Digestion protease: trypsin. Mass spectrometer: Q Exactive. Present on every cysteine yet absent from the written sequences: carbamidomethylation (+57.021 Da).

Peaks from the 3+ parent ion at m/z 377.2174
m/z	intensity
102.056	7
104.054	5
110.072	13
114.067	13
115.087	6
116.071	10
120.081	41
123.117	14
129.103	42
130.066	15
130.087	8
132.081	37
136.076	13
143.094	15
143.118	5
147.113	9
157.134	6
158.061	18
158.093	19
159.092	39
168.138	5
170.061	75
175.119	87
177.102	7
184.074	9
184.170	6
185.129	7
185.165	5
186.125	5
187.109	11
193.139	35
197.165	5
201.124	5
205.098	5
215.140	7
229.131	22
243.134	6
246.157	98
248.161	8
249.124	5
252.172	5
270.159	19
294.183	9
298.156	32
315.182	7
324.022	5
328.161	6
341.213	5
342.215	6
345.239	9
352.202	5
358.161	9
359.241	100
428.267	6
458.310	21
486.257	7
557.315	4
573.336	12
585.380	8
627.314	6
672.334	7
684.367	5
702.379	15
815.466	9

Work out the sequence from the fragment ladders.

From precursor m/z 377.2174 and charge 3+, the neutral mass comes to 1128.630 Da.

y series from the C-terminal end, starting value H2O + H+ (19.018):
y1 175.119: +156.101 = R
y2 246.157: +71.038 = A
y3 359.241: +113.084 = L/I
y4 458.310: +99.069 = V
y5 573.336: +115.026 = D
y6 702.379: +129.043 = E
y7 815.466: +113.087 = L/I
Final y -> MH+: 314.17 = possibly K + W

b ladder (N-terminus first), start = proton (1.007):
b2 315.182: +314.175 = possibly K + W
b3 428.267: +113.085 = L/I
b4 557.315: +129.048 = E
b5 672.334: +115.019 = D

Together the steps give (314.175 Da)LEDVLAR, with each open stretch written as its mass. L stands for leucine or isoleucine, which have the same mass.

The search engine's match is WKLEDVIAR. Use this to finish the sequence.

314.175 = WK (calculated 314.174)
The peptide's calculated mass is 1128.629 Da.

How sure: almost certain
Explained peaks: 102.056 immonium E, 157.134 internal IA-28, 158.093 b2^2+, 159.092 immonium W, 175.119 y1, 185.129 internal IA, 215.140 internal LE-28, 229.131 y2-17, 243.134 internal LE, 246.157 y2, 298.156 b2-17, 315.182 b2, 328.161 b5-17^2+, 342.215 y3-17, 358.161 internal LED, 359.241 y3, 428.267 b3, 458.310 y4, 486.257 internal KLED, 557.315 b4, 573.336 y5, 672.334 b5, 684.367 y6-18, 702.379 y6, 815.466 y7